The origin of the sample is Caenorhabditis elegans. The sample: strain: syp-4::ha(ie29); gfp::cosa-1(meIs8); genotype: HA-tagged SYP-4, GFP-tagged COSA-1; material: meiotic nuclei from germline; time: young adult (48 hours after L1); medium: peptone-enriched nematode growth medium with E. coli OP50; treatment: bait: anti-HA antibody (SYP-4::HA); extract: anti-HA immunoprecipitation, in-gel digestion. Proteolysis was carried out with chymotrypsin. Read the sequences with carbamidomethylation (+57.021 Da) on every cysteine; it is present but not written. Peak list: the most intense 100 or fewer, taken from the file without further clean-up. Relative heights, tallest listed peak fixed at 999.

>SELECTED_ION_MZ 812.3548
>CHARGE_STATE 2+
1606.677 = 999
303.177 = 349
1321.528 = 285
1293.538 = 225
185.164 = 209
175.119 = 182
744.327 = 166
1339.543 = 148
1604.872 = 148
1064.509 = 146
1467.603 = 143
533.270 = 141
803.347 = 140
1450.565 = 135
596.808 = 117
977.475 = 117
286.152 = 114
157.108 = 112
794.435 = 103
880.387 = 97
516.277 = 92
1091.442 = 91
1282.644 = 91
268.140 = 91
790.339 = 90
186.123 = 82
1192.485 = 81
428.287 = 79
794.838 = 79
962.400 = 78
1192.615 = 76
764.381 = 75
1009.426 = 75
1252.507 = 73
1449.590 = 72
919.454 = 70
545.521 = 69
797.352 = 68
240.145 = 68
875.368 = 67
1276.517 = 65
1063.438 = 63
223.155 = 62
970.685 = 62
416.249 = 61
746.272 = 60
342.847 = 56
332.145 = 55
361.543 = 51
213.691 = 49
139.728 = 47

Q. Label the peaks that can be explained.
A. 157.108 [y1-H2O] | 175.119 [y1] | 268.140 [b2-NH3] | 286.152 [y2-NH3] | 303.177 [y2] | 533.270 [y4] | 744.327 [b7] | 803.347 [precursor-H2O 2+] | 875.368 [b8] | 880.387 [y7] | 962.400 [b9] | 1009.426 [y8] | 1091.442 [b10] | 1192.485 [b11] | 1252.507 [y11] | 1293.538 [a12] | 1321.528 [b12] | 1339.543 [y12] | 1449.590 [b13] | 1450.565 [y13-NH3] | 1467.603 [y13]

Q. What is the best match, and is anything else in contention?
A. RQSGGEEMSETEQR (confident)